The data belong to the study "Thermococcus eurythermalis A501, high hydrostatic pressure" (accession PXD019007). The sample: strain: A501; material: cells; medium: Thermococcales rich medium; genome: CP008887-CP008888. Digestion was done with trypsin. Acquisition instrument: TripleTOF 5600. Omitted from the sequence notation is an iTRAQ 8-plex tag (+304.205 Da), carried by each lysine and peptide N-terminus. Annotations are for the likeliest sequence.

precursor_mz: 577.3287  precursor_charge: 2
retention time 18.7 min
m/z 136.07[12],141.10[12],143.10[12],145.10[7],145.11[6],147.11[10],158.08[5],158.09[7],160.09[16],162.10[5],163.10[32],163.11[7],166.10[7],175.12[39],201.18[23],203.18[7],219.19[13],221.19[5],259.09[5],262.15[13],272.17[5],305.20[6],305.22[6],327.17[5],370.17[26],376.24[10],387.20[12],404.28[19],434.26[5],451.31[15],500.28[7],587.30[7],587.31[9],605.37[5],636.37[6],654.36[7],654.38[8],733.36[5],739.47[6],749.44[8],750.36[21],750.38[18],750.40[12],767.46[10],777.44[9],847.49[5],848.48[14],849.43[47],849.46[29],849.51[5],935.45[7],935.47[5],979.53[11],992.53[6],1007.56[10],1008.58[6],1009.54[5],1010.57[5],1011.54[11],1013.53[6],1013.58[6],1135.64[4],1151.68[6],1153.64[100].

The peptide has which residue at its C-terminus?
Arginine (R)

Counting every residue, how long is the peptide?
7 amino acid residues.

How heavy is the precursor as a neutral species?
1152.643 Da, where the mass equals 2 times (m/z − 1.00728).

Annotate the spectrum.
175.12: y1, 387.20: y3, 500.28: y4, 587.31: y5, 750.38: y6, 404.28: b1, 654.38: b3, 767.46: b4, 979.53: b6, 158.09: y1-NH3, 370.17: y3-NH3, 733.36: y6-NH3, 636.37: b3-H2O, 749.44: b4-H2O, 739.47: a4, 136.07: immonium Y, 305.22: cleaved tag

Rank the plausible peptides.
VYSLPDR
Reliability: 0.99

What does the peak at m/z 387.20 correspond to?
That's y3 at m/z 387.20, in other words the last 3 residues (PDR), charge 1+.

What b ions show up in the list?
b1, b3, b4 and b6.

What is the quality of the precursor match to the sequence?
Theoretical m/z 577.3296; mass error -1.5 ppm.